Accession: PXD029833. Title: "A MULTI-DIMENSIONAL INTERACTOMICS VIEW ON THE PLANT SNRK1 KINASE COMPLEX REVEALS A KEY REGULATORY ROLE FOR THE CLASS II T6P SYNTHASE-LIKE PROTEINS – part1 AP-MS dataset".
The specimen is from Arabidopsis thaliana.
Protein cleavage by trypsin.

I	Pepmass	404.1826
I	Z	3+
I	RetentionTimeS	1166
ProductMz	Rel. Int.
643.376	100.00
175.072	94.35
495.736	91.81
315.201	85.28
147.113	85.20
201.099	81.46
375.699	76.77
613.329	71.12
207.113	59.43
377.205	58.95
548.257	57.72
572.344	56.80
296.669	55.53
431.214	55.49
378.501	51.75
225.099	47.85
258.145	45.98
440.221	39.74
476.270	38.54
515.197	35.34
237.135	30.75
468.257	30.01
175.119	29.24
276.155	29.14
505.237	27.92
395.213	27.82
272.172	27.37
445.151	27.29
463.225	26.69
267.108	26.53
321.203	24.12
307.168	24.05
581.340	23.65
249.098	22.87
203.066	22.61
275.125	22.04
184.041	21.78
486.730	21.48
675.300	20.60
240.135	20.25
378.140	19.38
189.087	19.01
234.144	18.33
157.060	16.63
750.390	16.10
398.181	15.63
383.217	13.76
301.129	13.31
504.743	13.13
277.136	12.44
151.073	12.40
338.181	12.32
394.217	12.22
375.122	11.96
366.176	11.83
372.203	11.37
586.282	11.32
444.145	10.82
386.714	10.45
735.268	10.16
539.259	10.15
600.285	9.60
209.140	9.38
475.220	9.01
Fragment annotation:
m/z 147.11: y1
m/z 175.07: a2
m/z 203.07: b2
m/z 209.14: internal-HV-CO
m/z 237.14: internal-HV
m/z 249.10: internal-EH-H2O
m/z 258.15: y2-H2O
m/z 267.11: internal-EH
m/z 275.13: internal-HH
m/z 276.16: y2
m/z 307.17: y5^2
m/z 338.18: internal-HVT
m/z 375.70: y6^2
m/z 377.21: y3
m/z 398.18: prec-H2O^3
m/z 431.21: y7-H2O^2
m/z 440.22: y7^2
m/z 476.27: y4
m/z 495.74: y8-H2O^2
m/z 504.74: y8^2
m/z 548.26: y9^2
m/z 613.33: y5
m/z 735.27: b6
m/z 750.39: y6
Likeliest peptide: DSEEHHVTEK
P(correct): 0.99
Theoretical neutral mass: 1209.5262 Da | Error: -0.2 ppm | Explained intensity: 46% | Bond coverage: 9 of 9 | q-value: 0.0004